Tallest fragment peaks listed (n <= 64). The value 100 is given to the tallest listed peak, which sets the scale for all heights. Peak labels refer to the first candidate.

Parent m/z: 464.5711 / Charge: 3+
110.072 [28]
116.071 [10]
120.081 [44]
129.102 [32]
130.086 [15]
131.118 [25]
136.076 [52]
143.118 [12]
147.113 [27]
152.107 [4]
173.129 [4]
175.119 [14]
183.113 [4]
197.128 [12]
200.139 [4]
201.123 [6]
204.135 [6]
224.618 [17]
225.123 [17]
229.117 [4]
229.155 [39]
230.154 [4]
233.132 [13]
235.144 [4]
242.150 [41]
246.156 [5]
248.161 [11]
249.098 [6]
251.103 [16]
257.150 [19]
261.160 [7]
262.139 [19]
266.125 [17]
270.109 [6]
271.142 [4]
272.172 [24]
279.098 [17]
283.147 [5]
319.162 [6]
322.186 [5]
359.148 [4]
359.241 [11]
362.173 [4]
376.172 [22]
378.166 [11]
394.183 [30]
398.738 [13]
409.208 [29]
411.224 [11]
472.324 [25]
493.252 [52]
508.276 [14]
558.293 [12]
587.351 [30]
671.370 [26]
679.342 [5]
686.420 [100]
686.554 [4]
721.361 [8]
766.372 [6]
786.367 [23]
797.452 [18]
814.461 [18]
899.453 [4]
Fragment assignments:
147.113 → y1
262.139 → y2
409.208 → y3
508.276 → y4
786.367 → y6
899.453 → y7
266.125 → b2
394.183 → b3
493.252 → b4
721.361 → b6
129.102 → y1-18
130.086 → y1-17
249.098 → b2-17
376.172 → b3-18
362.173 → int. VFD
378.166 → int. DYV
110.072 → imm. H
120.081 → imm. F
136.076 → imm. Y
Top hit: HQQVIDYVFDK [confident]
Mass error: +2.4 ppm
Cleavages seen: 9 of 10

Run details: Source species: Maribacter sp. MAR_2009_72. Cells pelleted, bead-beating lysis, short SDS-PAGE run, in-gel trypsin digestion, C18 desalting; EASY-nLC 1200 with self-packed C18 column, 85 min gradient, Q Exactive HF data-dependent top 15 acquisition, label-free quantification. Sample conditions: strain: MAR_2009_72 (DSM 29384); material: cells; medium: HaHa_100V with 0.3 g/L casamino acids; treatment: galactose; dose: 2 g/L; time: harvest at OD600 0.25. The digest was prepared with trypsin. Precursors were fragmented using HCD; instrument: Q Exactive HF.